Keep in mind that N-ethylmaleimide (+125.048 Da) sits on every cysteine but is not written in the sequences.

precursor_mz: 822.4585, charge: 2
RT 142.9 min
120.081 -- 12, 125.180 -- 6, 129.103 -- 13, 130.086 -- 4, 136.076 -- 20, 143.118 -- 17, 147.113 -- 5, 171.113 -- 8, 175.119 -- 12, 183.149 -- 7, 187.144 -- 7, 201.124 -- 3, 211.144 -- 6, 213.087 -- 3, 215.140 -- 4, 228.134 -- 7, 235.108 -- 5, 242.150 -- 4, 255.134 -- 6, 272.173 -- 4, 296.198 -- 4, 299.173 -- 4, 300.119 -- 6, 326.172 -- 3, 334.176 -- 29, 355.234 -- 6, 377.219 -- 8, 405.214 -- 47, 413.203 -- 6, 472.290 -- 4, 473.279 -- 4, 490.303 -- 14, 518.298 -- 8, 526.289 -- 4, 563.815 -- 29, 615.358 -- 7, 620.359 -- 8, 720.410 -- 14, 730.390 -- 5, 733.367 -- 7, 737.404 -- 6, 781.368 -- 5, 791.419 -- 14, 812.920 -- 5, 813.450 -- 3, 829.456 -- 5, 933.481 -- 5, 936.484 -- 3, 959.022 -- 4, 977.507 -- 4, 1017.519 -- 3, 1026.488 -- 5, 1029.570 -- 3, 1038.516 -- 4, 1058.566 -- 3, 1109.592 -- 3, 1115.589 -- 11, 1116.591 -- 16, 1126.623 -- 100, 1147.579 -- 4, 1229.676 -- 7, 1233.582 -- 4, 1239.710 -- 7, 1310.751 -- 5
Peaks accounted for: 175.119 -> y1, 272.173 -> y2, 730.390 -> y6, 829.456 -> y7, 1126.623 -> y10, 563.815 -> y10++, 1239.710 -> y11, 620.359 -> y11++, 1310.751 -> y12, 737.404 -> y13++, 171.113 -> b2, 334.176 -> b3, 405.214 -> b4, 518.298 -> b5, 615.358 -> b6, 1029.570 -> b10, 1109.592 -> y10-NH3, 143.118 -> a2, 377.219 -> a4, 490.303 -> a5, 813.450 -> p-H2O++, 183.149 -> internal-LP-CO, 201.124 -> internal-SL, 211.144 -> internal-LP, 235.108 -> internal-YA, 136.076 -> immonium Y
Matches: {"GLYALPSLVDKNTPR": "99%"}
Chemical formula: C74H122N20O22
Calculated monoisotopic mass: 1642.9043 Da
Error: -1.1 ppm
Share of listed intensity explained: 61%
Backbone bonds with an ion: 10 of 14
Measured neutral mass: 1642.902 Da
Order not fixed by the main ion series: G1-L2, S7-L8, K11-T13

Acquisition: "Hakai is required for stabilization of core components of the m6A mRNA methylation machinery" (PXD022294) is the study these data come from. This sample is of Drosophila melanogaster origin. Sample details: strain: S2R+; material: cells; genotype: control knockdown (lacZ dsRNA). Digestion: trypsin. Recorded with HCD fragmentation (instrument: Q Exactive Plus).